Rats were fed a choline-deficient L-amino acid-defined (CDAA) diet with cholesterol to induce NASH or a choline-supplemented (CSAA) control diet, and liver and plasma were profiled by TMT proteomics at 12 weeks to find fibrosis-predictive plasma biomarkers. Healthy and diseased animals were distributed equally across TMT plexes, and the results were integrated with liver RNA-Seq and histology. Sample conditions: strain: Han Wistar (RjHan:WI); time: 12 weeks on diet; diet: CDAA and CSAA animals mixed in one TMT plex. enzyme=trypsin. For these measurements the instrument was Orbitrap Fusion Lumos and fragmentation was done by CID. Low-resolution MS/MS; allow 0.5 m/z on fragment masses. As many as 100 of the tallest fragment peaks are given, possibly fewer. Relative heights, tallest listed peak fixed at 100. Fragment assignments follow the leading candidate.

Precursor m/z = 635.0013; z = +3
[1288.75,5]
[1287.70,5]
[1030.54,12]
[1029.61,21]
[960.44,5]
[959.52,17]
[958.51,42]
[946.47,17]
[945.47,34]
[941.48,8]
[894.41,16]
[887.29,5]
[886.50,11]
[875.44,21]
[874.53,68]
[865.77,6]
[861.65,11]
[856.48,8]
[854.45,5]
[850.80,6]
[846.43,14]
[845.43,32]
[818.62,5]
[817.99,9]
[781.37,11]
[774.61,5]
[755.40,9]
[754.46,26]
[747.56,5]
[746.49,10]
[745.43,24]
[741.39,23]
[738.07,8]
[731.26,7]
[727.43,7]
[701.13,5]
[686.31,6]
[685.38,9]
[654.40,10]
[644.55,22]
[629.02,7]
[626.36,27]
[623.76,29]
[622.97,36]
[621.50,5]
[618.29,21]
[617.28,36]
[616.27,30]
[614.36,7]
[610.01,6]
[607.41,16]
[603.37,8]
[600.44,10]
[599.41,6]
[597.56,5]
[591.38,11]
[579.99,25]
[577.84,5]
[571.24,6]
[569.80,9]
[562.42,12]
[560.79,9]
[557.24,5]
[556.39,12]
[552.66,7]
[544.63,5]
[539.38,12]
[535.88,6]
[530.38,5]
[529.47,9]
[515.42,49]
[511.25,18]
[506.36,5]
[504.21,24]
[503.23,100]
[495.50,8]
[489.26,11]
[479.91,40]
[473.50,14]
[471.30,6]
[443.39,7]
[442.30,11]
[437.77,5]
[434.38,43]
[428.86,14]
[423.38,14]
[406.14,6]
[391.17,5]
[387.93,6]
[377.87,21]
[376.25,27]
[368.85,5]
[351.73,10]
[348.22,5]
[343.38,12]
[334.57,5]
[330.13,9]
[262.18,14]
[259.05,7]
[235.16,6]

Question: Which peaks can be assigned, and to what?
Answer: y3 406.14, y4 503.23, y5 616.27, y6 745.43, y7^2 437.77, y8 945.47, y8^2 473.50, y10^2 610.01, y12^2 731.26, y13^2 781.37, b2 442.30, b3 556.39, b4 685.38, b5 845.43, b6 958.51, b6^2 479.91, b7 1029.61, b7^2 515.42, b8^2 579.99, b9 1287.70, b9^2 644.55, b12^2 817.99, y6-H2O 727.43, y7-H2O^2 428.86, b3-NH3 539.38, b6-NH3 941.48, b7-H2O^2 506.36, b1 or b4^2 343.38, b13^2 or y7 874.53, y4 M+1 504.21, b3 M+1 557.24, y6 M+1 746.49, b5 M+1 846.43, y8 M+1 946.47, b6 M+1 959.52, b7 M+1 1030.54, b9 M+1 1288.75

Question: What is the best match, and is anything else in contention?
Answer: (tmt)-LVNEC(cam)LAEELPHIH - 99%

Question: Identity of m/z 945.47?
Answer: m/z 945.47 is identified as y8, representing the last 8 residues (AEELPHIH), charge 1+.

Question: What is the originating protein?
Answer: BolA-like protein 2 (Bola2, D4A9P7), residues 55 to 68; number of other genes with the same peptide: 1.

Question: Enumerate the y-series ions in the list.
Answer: y3, y4, y5, y6, y7, y8, y10, y12 and y13.

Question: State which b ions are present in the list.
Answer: b2, b3, b4, b5, b6, b7, b8, b9 and b12.